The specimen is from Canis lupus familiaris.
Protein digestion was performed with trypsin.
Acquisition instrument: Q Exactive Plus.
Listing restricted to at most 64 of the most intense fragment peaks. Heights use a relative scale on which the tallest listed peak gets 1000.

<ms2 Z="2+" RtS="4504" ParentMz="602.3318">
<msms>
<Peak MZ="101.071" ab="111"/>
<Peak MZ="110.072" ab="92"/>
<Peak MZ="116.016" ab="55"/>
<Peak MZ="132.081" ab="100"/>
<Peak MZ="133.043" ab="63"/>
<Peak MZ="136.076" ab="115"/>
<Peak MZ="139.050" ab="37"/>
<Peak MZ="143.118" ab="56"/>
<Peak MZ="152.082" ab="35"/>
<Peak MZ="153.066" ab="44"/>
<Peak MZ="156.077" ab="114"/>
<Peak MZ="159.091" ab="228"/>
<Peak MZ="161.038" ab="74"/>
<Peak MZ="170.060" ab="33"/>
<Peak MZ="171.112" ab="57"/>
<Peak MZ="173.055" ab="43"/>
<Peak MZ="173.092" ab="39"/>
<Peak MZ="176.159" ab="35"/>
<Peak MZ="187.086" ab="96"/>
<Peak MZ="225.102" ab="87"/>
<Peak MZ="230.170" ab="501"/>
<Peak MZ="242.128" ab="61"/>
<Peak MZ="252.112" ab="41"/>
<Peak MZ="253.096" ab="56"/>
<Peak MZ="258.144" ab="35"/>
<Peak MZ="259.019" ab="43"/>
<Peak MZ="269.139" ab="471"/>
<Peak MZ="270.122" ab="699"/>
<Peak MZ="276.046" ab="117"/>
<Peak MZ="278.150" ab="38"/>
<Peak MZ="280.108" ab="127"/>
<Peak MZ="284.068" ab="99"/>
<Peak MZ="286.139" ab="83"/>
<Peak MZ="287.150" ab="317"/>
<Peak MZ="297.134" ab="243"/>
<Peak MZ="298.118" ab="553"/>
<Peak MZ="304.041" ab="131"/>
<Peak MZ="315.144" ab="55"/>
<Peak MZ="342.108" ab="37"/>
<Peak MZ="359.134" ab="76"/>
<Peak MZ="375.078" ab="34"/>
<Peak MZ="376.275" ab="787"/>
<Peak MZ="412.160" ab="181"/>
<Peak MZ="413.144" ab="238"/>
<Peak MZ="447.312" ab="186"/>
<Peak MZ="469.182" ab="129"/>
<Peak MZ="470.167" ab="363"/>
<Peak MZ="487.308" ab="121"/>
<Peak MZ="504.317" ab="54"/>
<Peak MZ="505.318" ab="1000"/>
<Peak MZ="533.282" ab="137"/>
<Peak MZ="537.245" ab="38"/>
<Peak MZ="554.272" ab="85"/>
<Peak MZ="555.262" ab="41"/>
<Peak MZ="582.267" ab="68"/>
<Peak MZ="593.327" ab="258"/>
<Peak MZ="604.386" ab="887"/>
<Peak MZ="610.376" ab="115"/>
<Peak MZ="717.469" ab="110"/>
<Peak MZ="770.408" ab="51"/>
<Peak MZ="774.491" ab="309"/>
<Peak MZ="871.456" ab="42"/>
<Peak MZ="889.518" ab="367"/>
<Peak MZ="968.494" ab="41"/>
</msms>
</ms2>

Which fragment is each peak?
| m/z | ion |
|---|---|
| 101.071 | a1 |
| 143.118 | internal-GL-CO |
| 159.091 | Imm-W |
| 171.112 | internal-GL |
| 173.055 | internal-DG |
| 230.170 | cleaved tag |
| 286.139 | internal-DGL |
| 287.150 | a2 |
| 297.134 | b2-H2O |
| 298.118 | b2-NH3 |
| 315.144 | b2 |
| 359.134 | internal-WDG |
| 376.275 | y1 |
| 412.160 | b3-H2O |
| 413.144 | b3-NH3 |
| 469.182 | b4-H2O |
| 470.167 | b4-NH3 |
| 487.308 | y2-H2O |
| 505.318 | y2 |
| 582.267 | b5-H2O |
| 593.327 | precursor-H2O^2 |
| 604.386 | y3 |
| 717.469 | y4 |
| 774.491 | y5 |
| 889.518 | y6 |

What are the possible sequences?
QWDGLVEK[TMT6plex] - high

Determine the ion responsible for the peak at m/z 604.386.
The m/z 604.386 peak is y3, meaning the last 3 residues (VEK), charge 1+.

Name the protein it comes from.
Apolipoprotein E (APOE, P18649), residues 299 to 306; it is shared, with other genes numbering 1.